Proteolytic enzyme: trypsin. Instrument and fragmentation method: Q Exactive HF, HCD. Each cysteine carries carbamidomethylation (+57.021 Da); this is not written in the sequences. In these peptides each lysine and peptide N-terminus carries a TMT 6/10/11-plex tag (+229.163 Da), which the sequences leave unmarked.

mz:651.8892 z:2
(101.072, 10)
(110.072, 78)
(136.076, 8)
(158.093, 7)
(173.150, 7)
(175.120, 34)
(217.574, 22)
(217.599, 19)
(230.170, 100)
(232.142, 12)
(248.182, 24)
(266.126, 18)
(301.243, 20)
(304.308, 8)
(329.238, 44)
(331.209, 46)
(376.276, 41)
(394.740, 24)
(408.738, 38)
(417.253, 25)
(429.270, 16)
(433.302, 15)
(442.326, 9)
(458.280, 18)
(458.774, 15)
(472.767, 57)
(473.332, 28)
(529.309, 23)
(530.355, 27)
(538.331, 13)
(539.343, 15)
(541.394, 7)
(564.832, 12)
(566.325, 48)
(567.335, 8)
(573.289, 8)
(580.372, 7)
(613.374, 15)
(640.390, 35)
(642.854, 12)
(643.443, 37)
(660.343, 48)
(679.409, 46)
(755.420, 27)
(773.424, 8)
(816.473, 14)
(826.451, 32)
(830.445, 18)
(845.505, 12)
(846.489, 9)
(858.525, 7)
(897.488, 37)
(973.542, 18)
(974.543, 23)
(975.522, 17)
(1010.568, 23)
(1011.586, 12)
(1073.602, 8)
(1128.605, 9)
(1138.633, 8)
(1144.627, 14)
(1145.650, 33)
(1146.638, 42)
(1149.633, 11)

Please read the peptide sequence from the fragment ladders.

Precursor m/z = 651.8892, charge = 2+, neutral mass = 1301.764 Da.

In the y series, reading runs from the C-terminus and begins at water plus a proton (19.018):
y1 376.276: +357.258 = K(+229.16)
y2 473.332: +97.056 = P
y3 530.355: +57.023 = G
y4 643.443: +113.088 = L/I
y6 845.505: +202.062 = maybe A + M, or D + S; order not shown
y7 974.543: +129.038 = E
Interval from the last y ion to the full peptide (MH+): 328.23 = V with the terminal +229.16

b ladder as read from the N-terminus, with a proton (1.007) as the base:
b1 329.238: +328.231 = V with the terminal +229.16
b2 458.280: +129.042 = E
b4 660.343: +202.063 = maybe A + M, or D + S; order not shown
b5 773.424: +113.081 = L/I
b6 830.445: +57.021 = G
From the final b ion to the full peptide (MH+, water subtracted): 454.32 = maybe K(+229.16) + P; order not shown

These singly charged ions give only part of the sequence: VE{202.063}LGPK. L = Leu or Ile.

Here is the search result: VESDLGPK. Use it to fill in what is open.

Gap 202.063 -> SD (202.059)
The whole peptide comes to 1301.760 Da, against 1301.764 measured.

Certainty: 0.99
Labelled peaks: whole tag at 230.170; b4 at 660.343; b1 at 329.238; y1 at 376.276; y4 at 643.443; y2 at 473.332; b5-H2O at 755.420; y3 at 530.355; y7 at 974.543; a1 at 301.243; b2 at 458.280; b6 at 830.445; y6 at 845.505; b5 at 773.424
Likely co-fragmented peptide: AQHLHQLAADTYK, charge 3, m/z 652.04; its peaks: b2 at 429.270; y2 at 539.343; b3 at 566.325; y3 at 640.390; b4 at 679.409; b5 at 816.473; y5 at 826.451; y6 at 897.488; y8 at 1138.633